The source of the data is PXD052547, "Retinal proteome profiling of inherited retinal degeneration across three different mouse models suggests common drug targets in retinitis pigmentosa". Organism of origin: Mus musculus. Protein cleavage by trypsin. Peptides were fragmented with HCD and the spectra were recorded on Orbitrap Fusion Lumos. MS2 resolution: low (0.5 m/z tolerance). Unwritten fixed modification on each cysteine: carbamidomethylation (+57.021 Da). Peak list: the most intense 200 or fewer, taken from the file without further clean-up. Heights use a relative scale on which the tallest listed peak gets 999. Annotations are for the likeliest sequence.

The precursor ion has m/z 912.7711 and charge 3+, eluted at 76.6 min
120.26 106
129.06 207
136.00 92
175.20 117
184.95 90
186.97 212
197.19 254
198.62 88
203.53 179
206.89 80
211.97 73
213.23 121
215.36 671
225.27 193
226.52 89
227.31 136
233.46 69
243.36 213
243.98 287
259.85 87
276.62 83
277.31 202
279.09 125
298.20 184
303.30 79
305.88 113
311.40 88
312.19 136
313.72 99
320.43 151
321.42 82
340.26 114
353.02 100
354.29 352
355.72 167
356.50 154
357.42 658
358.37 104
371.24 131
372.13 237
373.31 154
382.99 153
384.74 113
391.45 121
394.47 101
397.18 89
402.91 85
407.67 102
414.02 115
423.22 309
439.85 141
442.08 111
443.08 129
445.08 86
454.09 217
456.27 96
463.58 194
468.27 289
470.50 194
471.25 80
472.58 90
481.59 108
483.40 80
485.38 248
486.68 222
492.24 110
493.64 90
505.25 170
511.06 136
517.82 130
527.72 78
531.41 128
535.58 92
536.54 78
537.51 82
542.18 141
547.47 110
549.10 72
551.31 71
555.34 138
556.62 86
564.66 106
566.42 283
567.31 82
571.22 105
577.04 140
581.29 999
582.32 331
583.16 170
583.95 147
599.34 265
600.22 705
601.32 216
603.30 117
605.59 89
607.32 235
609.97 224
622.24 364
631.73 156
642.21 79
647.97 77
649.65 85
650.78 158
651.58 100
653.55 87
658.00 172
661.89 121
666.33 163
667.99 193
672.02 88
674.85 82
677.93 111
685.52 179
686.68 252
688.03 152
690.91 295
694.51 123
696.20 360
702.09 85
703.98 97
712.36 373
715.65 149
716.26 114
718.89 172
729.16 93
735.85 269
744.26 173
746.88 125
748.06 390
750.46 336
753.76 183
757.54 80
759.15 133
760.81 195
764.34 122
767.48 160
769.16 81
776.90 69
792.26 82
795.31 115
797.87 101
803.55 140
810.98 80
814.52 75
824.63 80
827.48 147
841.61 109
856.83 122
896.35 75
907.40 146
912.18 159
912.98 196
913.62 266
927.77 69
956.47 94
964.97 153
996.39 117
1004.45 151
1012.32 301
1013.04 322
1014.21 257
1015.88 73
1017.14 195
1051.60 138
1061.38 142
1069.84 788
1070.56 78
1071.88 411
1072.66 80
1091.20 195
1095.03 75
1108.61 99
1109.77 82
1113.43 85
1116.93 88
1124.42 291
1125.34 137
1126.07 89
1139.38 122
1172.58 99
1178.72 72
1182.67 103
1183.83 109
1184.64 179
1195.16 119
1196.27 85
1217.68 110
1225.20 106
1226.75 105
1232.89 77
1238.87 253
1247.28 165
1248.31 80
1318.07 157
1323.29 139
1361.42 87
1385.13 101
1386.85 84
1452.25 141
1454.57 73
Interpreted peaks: 136.00 [imm(Y)], 215.36 [a(2)], 372.13 [b(3) or y(3)-H2O], 581.29 [b(5)-H2O], 582.32 [b(5)-H2O M+1], 599.34 [b(5)], 600.22 [y(14)+++], 712.36 [b(6)], 735.85 [y(11)++], 814.52 [y(6)], 956.47 [y(15)++], 1013.04 [y(16)++], 1069.84 [y(17)++], 1126.07 [y(18)++]
Proposed sequence: EIENLILNDPDFQHEDYNFLTR[Deamidated]
Conf.: 0.20
Alternatives: EIENLILNDPDFQ[Deamidated]HEDYNFLTR, 0.10
The doubt is over which residue is modified.